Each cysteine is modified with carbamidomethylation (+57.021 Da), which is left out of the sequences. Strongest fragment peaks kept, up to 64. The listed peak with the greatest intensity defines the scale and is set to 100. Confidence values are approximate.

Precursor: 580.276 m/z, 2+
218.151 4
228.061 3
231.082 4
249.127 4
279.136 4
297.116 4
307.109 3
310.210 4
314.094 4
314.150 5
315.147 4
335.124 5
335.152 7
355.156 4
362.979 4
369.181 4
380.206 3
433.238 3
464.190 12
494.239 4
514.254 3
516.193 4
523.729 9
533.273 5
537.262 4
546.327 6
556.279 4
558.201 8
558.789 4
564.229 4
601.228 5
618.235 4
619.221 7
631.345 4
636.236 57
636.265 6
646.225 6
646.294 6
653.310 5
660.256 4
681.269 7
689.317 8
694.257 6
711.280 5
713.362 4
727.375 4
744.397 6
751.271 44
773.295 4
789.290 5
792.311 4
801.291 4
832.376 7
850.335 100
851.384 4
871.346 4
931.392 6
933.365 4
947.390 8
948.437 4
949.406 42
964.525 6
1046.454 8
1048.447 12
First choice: LPVVDGDECR
Confidence: 99%
Molecular formula: C47H78N14O18S
Monoisotopic mass: 1158.5339 Da
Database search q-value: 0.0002
Precursor neutral mass: 1158.537 Da
Order taken from the database: G6-D7, C9-R10
Peaks accounted for:
218.151 4 none
228.061 3 none
231.082 4 none
249.127 4 none
279.136 4 none
297.116 4 none
307.109 3 none
310.210 4 b3
314.094 4 none
314.150 5 none
315.147 4 none
335.124 5 none
335.152 7 y2
355.156 4 none
362.979 4 none
369.181 4 none
380.206 3 none
433.238 3 none
464.190 12 y3
494.239 4 none
514.254 3 none
516.193 4 none
523.729 9 y9^2
533.273 5 none
537.262 4 none
546.327 6 none
556.279 4 none
558.201 8 none
558.789 4 none
564.229 4 none
601.228 5 none
618.235 4 y5-18
619.221 7 y5-17
631.345 4 none
636.236 57 y5
636.265 6 none
646.225 6 none
646.294 6 none
653.310 5 none
660.256 4 none
681.269 7 none
689.317 8 none
694.257 6 none
711.280 5 none
713.362 4 none
727.375 4 none
744.397 6 none
751.271 44 y6
773.295 4 none
789.290 5 none
792.311 4 none
801.291 4 none
832.376 7 none
850.335 100 y7
851.384 4 none
871.346 4 none
931.392 6 y8-18
933.365 4 none
947.390 8 none
948.437 4 none
949.406 42 y8
964.525 6 none
1046.454 8 y9
1048.447 12 none

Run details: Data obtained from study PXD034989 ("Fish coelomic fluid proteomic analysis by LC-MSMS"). Proteolysis: trypsin. Spectrometer: timsTOF Pro.